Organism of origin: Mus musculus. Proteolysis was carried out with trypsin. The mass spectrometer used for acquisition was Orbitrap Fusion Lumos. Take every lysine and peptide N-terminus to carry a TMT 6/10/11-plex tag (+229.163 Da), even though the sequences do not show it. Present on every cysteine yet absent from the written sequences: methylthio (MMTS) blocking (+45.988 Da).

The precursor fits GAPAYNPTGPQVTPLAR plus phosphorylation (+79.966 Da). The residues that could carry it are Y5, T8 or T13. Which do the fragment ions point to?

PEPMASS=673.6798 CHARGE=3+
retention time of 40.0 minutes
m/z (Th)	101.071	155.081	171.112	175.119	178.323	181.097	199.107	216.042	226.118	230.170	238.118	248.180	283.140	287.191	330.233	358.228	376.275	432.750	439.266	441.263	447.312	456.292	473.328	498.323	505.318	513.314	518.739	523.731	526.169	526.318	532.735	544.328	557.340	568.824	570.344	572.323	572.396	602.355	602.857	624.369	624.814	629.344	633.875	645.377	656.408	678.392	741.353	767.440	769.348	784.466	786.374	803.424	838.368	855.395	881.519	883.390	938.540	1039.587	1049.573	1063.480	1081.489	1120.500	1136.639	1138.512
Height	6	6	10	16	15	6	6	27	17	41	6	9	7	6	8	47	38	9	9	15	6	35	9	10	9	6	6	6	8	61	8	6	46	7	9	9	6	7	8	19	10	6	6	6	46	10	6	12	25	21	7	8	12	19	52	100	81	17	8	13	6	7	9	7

A modification at Y5 accounts for b5 at 769.348, b6 at 883.390 and y10 at 1039.587, whereas one at T8 does not. Y5 fits y8 at 881.519, b6 at 883.390 and y9 at 938.540; the alternative, T13, fails to. The modification resides on Y5; written in full, GAPAY[Phospho]NPTGPQVTPLAR.

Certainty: 99%
Fragment matches: 101.071 [imm Q] | 155.081 [int. GP] | 171.112 [int. PT-28] | 175.119 [y1] | 181.097 [int. PT-18] | 199.107 [int. PT] | 216.042 [imm Y(ph)] | 226.118 [int. PQ] | 230.170 [whole tag] | 283.140 [int. GPQ] | 287.191 [b1] | 330.233 [a2] | 358.228 [b2] | 432.750 [y8-17^2] | 439.266 [y4-17] | 441.263 [y8^2] | 456.292 [y4] | 498.323 [a4] | 526.169 [int. PAY[Phospho]N] | 526.318 [b4] | 557.340 [y5] | 568.824 [y11^2] | 656.408 [y6] | 741.353 [a5] | 767.440 [y7-17] | 769.348 [b5] | 784.466 [y7] | 855.395 [a6] | 881.519 [y8] | 883.390 [b6] | 938.540 [y9] | 1039.587 [y10] | 1063.480 [b8-18] | 1081.489 [b8] | 1120.500 [b9-18] | 1136.639 [y11] | 1138.512 [b9]